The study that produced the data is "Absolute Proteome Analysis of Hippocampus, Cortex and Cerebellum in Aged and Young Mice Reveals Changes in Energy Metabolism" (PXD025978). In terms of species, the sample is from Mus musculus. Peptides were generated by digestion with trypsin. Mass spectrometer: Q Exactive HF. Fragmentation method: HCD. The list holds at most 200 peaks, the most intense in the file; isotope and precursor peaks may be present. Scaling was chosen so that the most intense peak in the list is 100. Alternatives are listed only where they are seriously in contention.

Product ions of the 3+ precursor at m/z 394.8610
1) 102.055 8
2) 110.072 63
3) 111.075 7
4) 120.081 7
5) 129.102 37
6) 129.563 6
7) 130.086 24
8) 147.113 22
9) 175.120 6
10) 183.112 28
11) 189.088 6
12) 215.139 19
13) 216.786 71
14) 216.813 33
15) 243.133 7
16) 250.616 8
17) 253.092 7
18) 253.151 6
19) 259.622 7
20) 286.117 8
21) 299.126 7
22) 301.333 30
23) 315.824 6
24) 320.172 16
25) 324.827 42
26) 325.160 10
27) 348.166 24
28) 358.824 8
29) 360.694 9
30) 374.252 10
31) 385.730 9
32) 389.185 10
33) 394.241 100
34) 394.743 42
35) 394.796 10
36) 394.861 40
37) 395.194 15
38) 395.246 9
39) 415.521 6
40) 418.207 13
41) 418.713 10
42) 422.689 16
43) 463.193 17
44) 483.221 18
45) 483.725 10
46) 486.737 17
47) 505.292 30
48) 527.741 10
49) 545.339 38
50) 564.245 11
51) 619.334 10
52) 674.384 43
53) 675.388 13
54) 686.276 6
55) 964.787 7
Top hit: [Gln->pyro-Glu]-QVHDTNMRAK, high, 99%
Modified residues: cyclisation to pyroglutamate on the N-terminus; Formula: C48H79N17O16S; Calculated mass: 1181.5611 Da; Precursor error: +0.0 ppm; Intensity explained: 48%; Bonds covered: 8 of 9; Residues the ladder does not order: Q1-V2
Fragment ions: {"147.113": "y1", "374.252": "y3", "505.292": "y4", "253.151": "y4^2+", "619.334": "y5", "360.694": "y6^2+", "418.207": "y7^2+", "486.737": "y8^2+", "324.827": "y8^3+", "348.166": "b3", "463.193": "b4", "564.245": "b5", "483.221": "b8^2+", "129.102": "y1-H2O", "130.086": "y1-NH3", "183.112": "a2", "320.172": "a3", "389.185": "p-NH3^3+", "394.861": "p^3+", "253.092": "int HD", "110.072": "immonium H", "111.075": "immonium H isotope", "325.160": "y8^3+ isotope", "395.194": "p^3+ isotope", "418.713": "y7^2+ isotope", "483.725": "b8^2+ isotope"}